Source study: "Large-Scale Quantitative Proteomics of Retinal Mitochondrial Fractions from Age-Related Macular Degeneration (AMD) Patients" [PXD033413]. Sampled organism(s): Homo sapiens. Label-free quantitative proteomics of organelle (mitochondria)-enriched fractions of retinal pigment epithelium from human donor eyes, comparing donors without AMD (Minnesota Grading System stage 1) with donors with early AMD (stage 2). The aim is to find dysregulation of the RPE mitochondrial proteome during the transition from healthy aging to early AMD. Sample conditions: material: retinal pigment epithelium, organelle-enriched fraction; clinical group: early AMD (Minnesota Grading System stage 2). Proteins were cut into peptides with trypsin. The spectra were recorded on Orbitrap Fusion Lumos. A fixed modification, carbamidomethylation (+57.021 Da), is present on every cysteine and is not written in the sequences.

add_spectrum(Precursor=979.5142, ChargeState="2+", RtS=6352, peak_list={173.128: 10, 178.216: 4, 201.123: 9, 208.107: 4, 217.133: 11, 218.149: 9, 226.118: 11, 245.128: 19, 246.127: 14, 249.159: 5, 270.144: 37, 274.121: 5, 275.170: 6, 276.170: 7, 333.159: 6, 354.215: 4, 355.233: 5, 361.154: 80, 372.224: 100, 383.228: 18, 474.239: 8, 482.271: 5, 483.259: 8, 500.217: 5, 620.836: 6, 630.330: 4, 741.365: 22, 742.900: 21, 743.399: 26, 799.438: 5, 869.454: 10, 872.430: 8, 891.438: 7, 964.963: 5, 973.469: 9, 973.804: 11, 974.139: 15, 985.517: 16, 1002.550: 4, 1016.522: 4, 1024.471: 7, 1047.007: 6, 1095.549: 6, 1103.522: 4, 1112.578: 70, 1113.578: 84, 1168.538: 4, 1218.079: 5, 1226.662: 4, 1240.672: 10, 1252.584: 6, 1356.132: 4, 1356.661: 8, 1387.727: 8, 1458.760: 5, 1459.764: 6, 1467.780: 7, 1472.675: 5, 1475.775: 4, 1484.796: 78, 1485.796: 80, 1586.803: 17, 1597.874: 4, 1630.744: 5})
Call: SLCIPFKPLCELQPGAK
Certainty: 99%
Next best: none found
Chemical formula: C88H144N22O24S2
Error: -1.4 ppm
Protein: Bifunctional glutamate/proline--tRNA ligase (EPRS1, P07814)
Species: Homo sapiens
Residues whose order the peaks leave open: S1-L2, P8-L12, A16-K17
Peak labels: 218.149 = y(2), 275.170 = y(3), 372.224 = y(4), 1112.578 = y(10), 1240.672 = y(11), 620.836 = y(11)++, 1387.727 = y(12), 1484.796 = y(13), 742.900 = y(13)++, 1597.874 = y(14), 799.438 = y(14)++, 201.123 = b(2), 361.154 = b(3), 474.239 = b(4), 1458.760 = b(12), 1586.803 = b(13), 354.215 = y(4)-H2O, 483.259 = y(5)-NH3, 1095.549 = y(10)-NH3, 1467.780 = y(13)-NH3, 173.128 = a(2), 333.159 = a(3), 217.133 = int PF-CO, 226.118 = int QP, 245.128 = int PF, 246.127 = int LC-CO, 274.121 = int LC, 276.170 = int FK, 500.217 = int PLCE, 743.399 = y(13)++ 13C, 1113.578 = y(10) 13C, 1459.764 = b(12) 13C, 1485.796 = y(13) 13C